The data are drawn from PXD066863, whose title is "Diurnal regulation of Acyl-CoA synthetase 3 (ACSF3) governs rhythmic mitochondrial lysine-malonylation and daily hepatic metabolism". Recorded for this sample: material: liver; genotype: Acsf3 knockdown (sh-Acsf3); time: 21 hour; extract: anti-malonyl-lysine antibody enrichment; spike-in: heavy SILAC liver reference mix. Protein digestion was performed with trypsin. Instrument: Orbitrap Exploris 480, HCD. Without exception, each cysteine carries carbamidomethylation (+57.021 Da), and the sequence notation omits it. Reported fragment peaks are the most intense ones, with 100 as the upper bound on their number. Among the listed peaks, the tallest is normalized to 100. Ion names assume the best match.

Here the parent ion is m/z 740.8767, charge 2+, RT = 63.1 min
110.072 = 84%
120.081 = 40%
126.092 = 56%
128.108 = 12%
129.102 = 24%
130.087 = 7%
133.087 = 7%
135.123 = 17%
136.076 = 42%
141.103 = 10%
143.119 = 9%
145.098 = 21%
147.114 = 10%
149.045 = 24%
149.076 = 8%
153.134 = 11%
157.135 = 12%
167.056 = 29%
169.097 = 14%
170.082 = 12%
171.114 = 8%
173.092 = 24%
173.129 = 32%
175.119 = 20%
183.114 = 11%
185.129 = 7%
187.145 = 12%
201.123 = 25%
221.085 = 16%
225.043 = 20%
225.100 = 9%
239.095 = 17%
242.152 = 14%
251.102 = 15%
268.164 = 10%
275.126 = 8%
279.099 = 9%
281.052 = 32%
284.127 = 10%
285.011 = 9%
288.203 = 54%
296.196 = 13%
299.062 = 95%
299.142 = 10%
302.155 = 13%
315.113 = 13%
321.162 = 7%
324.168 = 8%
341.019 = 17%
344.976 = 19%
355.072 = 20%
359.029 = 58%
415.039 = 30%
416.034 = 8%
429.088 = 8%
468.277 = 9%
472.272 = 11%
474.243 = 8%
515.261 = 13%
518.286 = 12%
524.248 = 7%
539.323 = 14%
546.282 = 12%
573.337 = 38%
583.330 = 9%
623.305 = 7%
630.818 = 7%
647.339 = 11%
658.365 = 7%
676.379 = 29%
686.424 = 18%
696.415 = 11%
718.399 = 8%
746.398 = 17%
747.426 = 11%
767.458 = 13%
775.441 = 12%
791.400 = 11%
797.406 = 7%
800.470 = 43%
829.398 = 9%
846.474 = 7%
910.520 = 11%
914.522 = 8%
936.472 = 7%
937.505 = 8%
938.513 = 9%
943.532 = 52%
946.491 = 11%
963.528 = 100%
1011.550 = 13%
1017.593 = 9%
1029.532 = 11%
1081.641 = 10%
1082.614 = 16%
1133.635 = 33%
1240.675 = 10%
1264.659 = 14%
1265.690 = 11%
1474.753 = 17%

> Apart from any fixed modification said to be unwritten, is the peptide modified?
Yes. Mods: malonylation on K4.

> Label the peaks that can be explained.
y1 (175.119); y2 (288.203); y5 (573.337); y6 (686.424); y7 (800.470); y8 (963.528); b2 (173.092); a2 (145.098); imm. Y (136.076)

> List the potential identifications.
TAMK(mal)YNLGLDLR
ID confidence: secure

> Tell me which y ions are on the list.
y1, y2, y5, y6, y7 and y8.